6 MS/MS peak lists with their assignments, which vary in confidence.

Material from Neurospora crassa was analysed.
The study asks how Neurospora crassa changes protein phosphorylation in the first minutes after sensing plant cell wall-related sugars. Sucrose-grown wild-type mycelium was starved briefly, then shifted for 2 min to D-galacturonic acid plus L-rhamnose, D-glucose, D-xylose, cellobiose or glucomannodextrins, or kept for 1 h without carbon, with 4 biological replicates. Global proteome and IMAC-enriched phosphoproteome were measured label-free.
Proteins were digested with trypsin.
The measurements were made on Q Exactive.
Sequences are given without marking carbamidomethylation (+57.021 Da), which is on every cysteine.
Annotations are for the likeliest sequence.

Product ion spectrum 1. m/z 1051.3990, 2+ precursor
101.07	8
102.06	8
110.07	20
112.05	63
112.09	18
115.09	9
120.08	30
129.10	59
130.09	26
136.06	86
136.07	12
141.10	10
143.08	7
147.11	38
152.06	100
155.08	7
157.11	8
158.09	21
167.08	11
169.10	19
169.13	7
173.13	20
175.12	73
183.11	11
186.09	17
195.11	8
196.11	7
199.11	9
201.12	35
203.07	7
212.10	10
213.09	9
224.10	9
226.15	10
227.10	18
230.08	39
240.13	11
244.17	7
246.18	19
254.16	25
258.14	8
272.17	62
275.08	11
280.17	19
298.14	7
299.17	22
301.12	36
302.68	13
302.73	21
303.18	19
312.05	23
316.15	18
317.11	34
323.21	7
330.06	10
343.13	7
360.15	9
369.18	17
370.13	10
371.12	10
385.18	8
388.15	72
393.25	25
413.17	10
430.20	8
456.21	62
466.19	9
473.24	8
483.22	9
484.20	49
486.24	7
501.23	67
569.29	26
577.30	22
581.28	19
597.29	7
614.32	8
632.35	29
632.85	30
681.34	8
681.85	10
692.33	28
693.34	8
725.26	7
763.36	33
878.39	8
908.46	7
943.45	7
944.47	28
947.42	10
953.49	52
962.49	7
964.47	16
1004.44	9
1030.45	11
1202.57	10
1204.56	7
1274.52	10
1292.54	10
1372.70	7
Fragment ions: 147.11 (y1 +K); 246.18 (y2 +V); 393.25 (y3 +F); 201.12 (b2 +LS); 316.15 (b3 +D); 430.20 (b4 +N); 501.23 (b5 +A); 614.32 (b6 +I); 129.10 (y1-H2O); 130.09 (y1-NH3); 577.30 (y5-H3PO4); 692.33 (y6-H3PO4); 763.36 (y7-H3PO4); 878.39 (y8-H3PO4); 183.11 (b2-H2O); 298.14 (b3-H2O); 413.17 (b4-NH3); 483.22 (b5-H2O); 484.20 (b5-NH3); 597.29 (b6-NH3); 173.13 (a2); 473.24 (a5); 299.17 (int. NAI); 301.12 (int. DNA); 317.11 (int. SDN); 388.15 (int. SDNA); 102.06 (immonium E); 120.08 (immonium F)
Leading candidate: LSDNAIDETS(ph)DADS(ph)DFVK [high]; or LSDNAIDET(ph)SDADS(ph)DFVK [very low]
Calculated monoisotopic mass: 2100.7814 Da; Precursor mass error: +1.0 ppm; Observed mass: 2100.783 Da; Order taken from the database: L1-S2, D7-D15

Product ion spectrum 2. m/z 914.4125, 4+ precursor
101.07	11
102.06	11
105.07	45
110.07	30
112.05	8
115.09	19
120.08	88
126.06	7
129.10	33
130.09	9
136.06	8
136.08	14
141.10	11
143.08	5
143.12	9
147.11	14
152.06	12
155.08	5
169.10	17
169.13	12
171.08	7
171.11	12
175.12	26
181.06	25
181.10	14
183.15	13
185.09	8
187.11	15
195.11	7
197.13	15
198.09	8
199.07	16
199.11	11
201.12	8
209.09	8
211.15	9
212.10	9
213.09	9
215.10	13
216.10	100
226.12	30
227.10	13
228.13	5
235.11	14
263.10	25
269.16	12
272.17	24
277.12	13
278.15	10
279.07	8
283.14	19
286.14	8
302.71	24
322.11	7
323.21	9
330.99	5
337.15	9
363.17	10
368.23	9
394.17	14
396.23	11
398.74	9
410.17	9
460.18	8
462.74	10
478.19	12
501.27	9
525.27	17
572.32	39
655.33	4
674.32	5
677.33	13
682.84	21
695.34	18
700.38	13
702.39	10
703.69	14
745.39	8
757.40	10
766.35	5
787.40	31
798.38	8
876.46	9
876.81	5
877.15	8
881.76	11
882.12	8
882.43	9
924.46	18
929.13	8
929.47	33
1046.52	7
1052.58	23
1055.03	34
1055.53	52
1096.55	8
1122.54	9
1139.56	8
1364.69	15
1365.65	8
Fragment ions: 175.12 (y1 +R); 572.32 (y6); 700.38 (y7 +Q); 787.40 (y8 +S); 924.46 (y9 +H); 462.74 (y9²⁺); 1139.56 (y11 +SQ); 682.84 (y13²⁺ +PQ); 1055.03 (y20²⁺); 703.69 (y20³⁺); 216.10 (b2 +SQ); 363.17 (b3 +F); 478.19 (b4 +D); 278.15 (y6-NH3²⁺); 1122.54 (y11-NH3); 674.32 (y13-NH3²⁺); 1046.52 (y20-NH3²⁺); 1096.55 (y21-H3PO4²⁺); 198.09 (b2-H2O); 199.07 (b2-NH3); 460.18 (b4-H2O); 283.14 (int. PQG); 286.14 (int. STP); 323.21 (int. PPK); 396.23 (int. PQGL); 410.17 (int. FDF); 525.27 (int. PQGLE); 101.07 (immonium Q); 102.06 (immonium E); 110.07 (immonium H); 120.08 (immonium F); 1055.53 (y20²⁺ 13C)
Leading candidate: SQFDFEPQGLEST(ph)PPKFSSTPQSQHSQPASAAR [moderate]; or SQFDFEPQGLES(ph)TPPKFSSTPQSQHSQPASAAR [very low]
Observed mass: 3653.621 Da

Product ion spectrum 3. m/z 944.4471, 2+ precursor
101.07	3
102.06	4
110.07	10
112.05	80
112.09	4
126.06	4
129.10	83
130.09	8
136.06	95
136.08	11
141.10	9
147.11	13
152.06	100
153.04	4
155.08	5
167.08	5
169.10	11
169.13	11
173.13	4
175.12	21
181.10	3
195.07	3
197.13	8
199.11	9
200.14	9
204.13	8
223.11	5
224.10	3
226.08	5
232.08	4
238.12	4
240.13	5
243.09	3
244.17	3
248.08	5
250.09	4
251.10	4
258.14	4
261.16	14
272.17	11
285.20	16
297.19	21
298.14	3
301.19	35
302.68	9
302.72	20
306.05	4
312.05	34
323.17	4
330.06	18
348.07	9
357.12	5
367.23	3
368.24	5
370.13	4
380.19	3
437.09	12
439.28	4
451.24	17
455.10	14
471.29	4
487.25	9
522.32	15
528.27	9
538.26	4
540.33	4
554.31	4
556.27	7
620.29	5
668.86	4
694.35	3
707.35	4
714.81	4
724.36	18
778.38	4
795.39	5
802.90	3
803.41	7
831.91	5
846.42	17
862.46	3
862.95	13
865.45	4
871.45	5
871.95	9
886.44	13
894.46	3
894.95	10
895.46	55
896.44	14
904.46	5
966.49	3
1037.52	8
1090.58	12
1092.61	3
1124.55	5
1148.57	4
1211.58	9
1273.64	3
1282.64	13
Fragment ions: 175.12 (y1 +R); 865.45 (y9); 966.49 (y10 +T); 1037.52 (y11 +A); 1124.55 (y12 +S); 1211.58 (y13 +S); 1282.64 (y14 +A); 802.90 (y18-H3PO4²⁺); 169.10 (b2-NH3); 323.17 (b4-NH3); 895.46 (parent-H3PO4²⁺); 112.09 (immonium R-NH3)
Leading candidate: KGPGS(ph)VASSATSASATSSVR [high]
Calculated monoisotopic mass: 1886.8735 Da; Precursor mass error: +3.3 ppm; Observed mass: 1886.880 Da; Order taken from the database: K1-V6, S12-V19

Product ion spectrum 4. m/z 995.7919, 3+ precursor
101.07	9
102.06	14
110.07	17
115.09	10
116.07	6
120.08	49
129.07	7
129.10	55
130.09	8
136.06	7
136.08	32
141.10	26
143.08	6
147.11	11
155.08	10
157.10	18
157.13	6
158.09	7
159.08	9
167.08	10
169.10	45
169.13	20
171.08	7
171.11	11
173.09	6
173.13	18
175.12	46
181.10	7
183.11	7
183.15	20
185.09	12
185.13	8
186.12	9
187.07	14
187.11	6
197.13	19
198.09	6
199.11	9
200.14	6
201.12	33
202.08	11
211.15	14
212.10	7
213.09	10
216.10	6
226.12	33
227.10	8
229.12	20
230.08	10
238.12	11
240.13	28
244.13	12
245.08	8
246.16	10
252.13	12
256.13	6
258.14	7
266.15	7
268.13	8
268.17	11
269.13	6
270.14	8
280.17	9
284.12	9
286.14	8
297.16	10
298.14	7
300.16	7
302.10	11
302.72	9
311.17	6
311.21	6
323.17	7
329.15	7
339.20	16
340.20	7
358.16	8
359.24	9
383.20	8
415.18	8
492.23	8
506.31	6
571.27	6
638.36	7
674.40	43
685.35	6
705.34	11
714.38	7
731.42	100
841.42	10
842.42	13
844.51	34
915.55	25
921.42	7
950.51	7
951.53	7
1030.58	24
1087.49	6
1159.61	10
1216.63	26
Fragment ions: 175.12 (y1 +R); 246.16 (y2 +A); 359.24 (y3 +L); 506.31 (y4 +F); 674.40 (y6 +PA); 731.42 (y7 +G); 844.51 (y8 +L); 915.55 (y9 +A); 1030.58 (y10 +D); 1159.61 (y11 +E); 1216.63 (y12 +G); 157.10 (b2 +GV); 244.13 (b3 +S); 158.09 (y1-NH3); 226.12 (b3-H2O); 339.20 (b4-H2O); 841.42 (b9-H3PO4); 1087.49 (b11-H3PO4); 129.10 (a2); 240.13 (int. SIG-H2O); 258.14 (int. SIG); 268.17 (int. LGP); 286.14 (int. IGD); 300.16 (int. LGE); 302.10 (int. GED); 358.16 (int. LED); 415.18 (int. EDLG); 102.06 (immonium E); 120.08 (immonium F)
Leading candidate: GVSIGDRS(ph)SMDNLEDLGEDALGPAFLAR [low]; or GVSIGDRSS(ph)MDNLEDLGEDALGPAFLAR [low]
Observed mass: 2984.354 Da

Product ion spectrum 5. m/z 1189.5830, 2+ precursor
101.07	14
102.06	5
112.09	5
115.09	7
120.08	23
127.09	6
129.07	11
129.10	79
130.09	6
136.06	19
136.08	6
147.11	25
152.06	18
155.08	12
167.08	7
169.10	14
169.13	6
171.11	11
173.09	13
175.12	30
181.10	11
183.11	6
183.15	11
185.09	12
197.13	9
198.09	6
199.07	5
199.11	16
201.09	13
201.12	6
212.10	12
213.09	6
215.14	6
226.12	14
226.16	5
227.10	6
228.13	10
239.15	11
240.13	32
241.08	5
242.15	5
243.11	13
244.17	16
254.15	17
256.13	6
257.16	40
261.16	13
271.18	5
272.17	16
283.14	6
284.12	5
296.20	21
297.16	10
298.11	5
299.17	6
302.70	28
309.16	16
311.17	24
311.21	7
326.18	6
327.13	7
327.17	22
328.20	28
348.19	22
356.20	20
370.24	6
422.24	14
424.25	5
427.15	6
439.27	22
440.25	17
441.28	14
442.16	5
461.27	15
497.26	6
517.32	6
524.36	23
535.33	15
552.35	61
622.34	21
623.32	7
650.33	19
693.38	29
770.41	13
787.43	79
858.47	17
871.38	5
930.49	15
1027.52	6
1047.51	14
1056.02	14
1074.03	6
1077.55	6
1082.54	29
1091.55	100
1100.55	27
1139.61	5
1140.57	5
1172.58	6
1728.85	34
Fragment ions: 147.11 (y1 +K); 261.16 (y2 +N); 348.19 (y3 +S); 461.27 (y4 +L); 787.43 (y7 +PTQ); 858.47 (y8 +A); 1172.58 (y11 +ENA); 1728.85 (y17); 257.16 (b2 +KQ); 650.33 (b5 +S(ph)LI); 1091.55 (b10); 129.10 (y1-H2O); 130.09 (y1-NH3); 770.41 (y7-NH3); 239.15 (b2-H2O); 240.13 (b2-NH3); 326.18 (b3-H3PO4); 439.27 (b4-H3PO4); 552.35 (b5-H3PO4); 622.34 (a5); 309.16 (int. PTQ-H2O); 327.17 (int. PTQ); 440.25 (int. PTQL); 101.07 (immonium Q); 102.06 (immonium E)
Leading candidate: KQS(ph)LIPSSLGDENAAPTQLSNK [very high]
Calculated monoisotopic mass: 2377.1526 Da; Precursor mass error: -0.5 ppm; Observed mass: 2377.151 Da; Order taken from the database: K1-Q2, S3-I5, P6-G10, E12-A14, P16-Q18

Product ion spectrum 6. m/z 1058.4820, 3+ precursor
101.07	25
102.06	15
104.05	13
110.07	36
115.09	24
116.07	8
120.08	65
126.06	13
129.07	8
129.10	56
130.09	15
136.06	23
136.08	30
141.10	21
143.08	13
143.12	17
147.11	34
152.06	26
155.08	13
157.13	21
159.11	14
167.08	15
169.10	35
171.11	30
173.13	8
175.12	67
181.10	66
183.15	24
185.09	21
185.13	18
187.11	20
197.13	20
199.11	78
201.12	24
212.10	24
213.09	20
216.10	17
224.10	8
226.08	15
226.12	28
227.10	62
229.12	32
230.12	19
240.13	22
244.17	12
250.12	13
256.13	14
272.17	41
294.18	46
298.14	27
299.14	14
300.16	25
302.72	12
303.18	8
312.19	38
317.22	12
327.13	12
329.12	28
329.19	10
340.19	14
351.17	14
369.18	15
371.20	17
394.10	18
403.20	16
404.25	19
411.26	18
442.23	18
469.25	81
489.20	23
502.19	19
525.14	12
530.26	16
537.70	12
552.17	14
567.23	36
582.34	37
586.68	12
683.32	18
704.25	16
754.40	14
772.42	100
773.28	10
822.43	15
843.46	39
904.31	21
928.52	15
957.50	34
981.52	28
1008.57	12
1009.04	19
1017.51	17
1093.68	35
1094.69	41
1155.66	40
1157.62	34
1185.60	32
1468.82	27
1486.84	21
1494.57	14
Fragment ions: 147.11 (y1 +K); 317.22 (y3 +GL); 159.11 (y3²⁺); 404.25 (y4 +S); 772.42 (y8); 843.46 (y9 +A); 957.50 (y10 +N); 1157.62 (y12 +VT); 1468.82 (y15 +PTI); 502.19 (b4); 704.25 (b6 +SD); 552.17 (b9²⁺ +S(ph)MT); 129.10 (y1-H2O); 130.09 (y1-NH3); 773.28 (b7-H3PO4); 904.31 (b8-H3PO4); 586.68 (b10-H2O²⁺); 1494.57 (b14-H3PO4); 102.06 (immonium E); 104.05 (immonium M)
Leading candidate: RDDDSDS(ph)MTSSSVELPTIVTNAPEAASGLK [moderate]; or RDDDSDSMT(ph)SSSVELPTIVTNAPEAASGLK [very low]
Observed mass: 3172.424 Da